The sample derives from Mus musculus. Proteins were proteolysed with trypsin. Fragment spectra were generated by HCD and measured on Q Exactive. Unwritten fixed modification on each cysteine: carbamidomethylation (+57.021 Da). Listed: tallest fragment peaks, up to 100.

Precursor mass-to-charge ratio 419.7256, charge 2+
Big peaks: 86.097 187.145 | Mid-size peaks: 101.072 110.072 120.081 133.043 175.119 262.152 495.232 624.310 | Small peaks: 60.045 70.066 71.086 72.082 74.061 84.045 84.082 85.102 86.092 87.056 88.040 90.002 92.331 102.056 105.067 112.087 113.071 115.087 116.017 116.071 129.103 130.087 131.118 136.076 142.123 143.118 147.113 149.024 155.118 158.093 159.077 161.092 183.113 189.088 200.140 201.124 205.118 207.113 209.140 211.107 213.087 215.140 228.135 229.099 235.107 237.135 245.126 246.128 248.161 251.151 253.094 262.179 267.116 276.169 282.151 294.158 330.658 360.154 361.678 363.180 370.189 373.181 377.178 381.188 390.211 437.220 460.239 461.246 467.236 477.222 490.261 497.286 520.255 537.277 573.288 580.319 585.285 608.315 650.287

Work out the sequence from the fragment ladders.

The precursor is at m/z 419.7256, its charge is 2+, and its neutral mass is 837.437 Da.

Series: y; read from: C-terminus; start: water plus a proton (19.018):
y1 175.119: +156.101 = R
y2 262.152: +87.033 = S
y3 390.211: +128.059 = Q
y4 537.277: +147.066 = F
y5 624.310: +87.033 = S
MH+ minus the last y ion: 214.13 = possibly L/I + T (order not shown)

The steps fix <214.13>SFQSR, where a mass stands for residues that they leave open.

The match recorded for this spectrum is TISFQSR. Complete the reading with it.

214.13 = TI (calculated 214.132)
Peptide mass: 837.434 Da (calculated).

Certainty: high, 98%
Fragment assignments: 60.045 [imm(S)], 74.061 [a1], 84.045 [imm(Q-NH3)], 86.097 [imm(L/I)], 101.072 [imm(Q)], 112.087 [imm(R-NH3)], 120.081 [imm(F)], 158.093 [y1-NH3], 175.119 [y1], 183.113 [int. IS-H2O], 187.145 [a2], 201.124 [int. IS], 207.113 [int. SF-CO], 215.140 [b2], 235.107 [int. SF], 245.126 [y2-NH3], 262.152 [y2], 373.181 [y3-NH3], 390.211 [y3], 520.255 [y4-NH3], 537.277 [y4], 624.310 [y5]
Likely interfering peptide: HVGSNLCLDSR/3 at m/z 419.87, with 237.135 [b2], 294.158 [b3], 377.178 [y3], 381.188 [b4], 490.261 [y4], 495.232 [b5], 608.315 [b6]